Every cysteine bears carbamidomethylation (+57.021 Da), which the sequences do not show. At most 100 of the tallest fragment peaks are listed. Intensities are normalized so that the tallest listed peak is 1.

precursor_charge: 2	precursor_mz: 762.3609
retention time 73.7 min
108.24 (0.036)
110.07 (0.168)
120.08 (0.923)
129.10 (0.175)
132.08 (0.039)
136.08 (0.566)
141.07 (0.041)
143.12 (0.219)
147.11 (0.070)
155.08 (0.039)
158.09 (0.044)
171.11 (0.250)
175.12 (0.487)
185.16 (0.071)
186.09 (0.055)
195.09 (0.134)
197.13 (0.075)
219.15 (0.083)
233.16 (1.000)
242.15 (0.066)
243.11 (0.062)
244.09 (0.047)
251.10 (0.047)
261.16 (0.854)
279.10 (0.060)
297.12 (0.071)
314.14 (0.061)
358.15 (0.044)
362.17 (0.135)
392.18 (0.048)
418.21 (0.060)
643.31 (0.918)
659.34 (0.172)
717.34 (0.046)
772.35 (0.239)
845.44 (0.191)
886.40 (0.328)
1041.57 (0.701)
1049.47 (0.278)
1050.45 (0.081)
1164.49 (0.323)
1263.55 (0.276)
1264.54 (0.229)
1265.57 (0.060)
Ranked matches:
- LFVDYNEPQQDR (99%)
Elemental formula: C67H98N18O23
Calculated monoisotopic mass: 1522.7052 Da
Precursor mass error: +1.3 ppm
Bond coverage: 8 of 11
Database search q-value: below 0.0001
Precursor neutral mass: 1522.707 Da
Order taken from the database: L1-F2, P8-Q9, Q10-D11
Fragment ions: imm F (120.08) | imm Y (136.08) | y1-NH3+ (158.09) | y1+ (175.12) | a2+ (233.16) | int. NE (244.09) | int. DY-CO (251.10) | b2+ (261.16) | int. DY (279.10) | int. FVD (362.17) | y3+ (418.21) | y5+ (643.31) | y6+ (772.35) | y7+ (886.40) | y8+ (1049.47) | y9+ (1164.49) | y10+ (1263.55)

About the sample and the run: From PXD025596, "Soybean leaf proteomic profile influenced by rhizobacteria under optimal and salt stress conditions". This one is from Glycine max. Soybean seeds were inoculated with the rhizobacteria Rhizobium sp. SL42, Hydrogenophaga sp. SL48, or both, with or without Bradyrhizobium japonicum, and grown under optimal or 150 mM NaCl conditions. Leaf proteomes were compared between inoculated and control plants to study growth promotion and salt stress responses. Conditions of this sample: material: leaf; setting: growth chamber, vermiculite; time: 28 days after planting. Proteolysis was carried out with trypsin. Acquisition instrument: Q Exactive HF.